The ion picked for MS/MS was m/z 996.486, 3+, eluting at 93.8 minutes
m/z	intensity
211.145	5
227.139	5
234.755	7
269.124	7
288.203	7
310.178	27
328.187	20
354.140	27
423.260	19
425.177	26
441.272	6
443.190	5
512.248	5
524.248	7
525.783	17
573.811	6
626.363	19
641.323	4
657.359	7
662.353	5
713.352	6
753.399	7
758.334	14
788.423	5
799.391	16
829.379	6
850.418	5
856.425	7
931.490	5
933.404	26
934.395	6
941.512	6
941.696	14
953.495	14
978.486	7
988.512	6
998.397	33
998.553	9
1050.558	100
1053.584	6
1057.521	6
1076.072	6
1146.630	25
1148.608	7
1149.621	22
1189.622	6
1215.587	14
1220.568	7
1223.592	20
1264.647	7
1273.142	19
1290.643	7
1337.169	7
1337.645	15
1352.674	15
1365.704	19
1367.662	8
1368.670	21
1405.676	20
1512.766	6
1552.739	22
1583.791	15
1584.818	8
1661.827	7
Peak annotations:
512.248,y4+
753.399,y6+ +QI
953.495,y8+ +SI
1050.558,y9+ +P
525.783,y9++
1149.621,y10+ +V
1264.647,y11+ +D
1365.704,y12+ +T
1512.766,y13+ +F
1583.791,y14+ +A
1223.592,y21++
1273.142,y22++ +V
1337.169,y24++ +GA
443.190,b6+
354.140,b5-H2O+
425.177,b6-H2O+
524.248,b7-H2O+
Top candidate: EGGAGAVDEDDFIKAFTDVPSIQIYSSR
Assignment confidence: good, 90%
PTMs: none
Matched intensity: 39%
Bond coverage: 12 of 27
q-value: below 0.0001
Measured neutral mass: 2986.436 Da
Order taken from the database: E1-A4, G5-A6, D8-K14, S21-I22, Q23-I24, Y25-R28

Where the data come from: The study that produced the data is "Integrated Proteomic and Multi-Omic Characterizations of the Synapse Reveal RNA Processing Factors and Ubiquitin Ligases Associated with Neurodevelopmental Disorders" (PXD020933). The study's record names Homo sapiens and Mus musculus. The enzyme used for digestion was trypsin. Mass spectrometer Q Exactive, fragmentation HCD.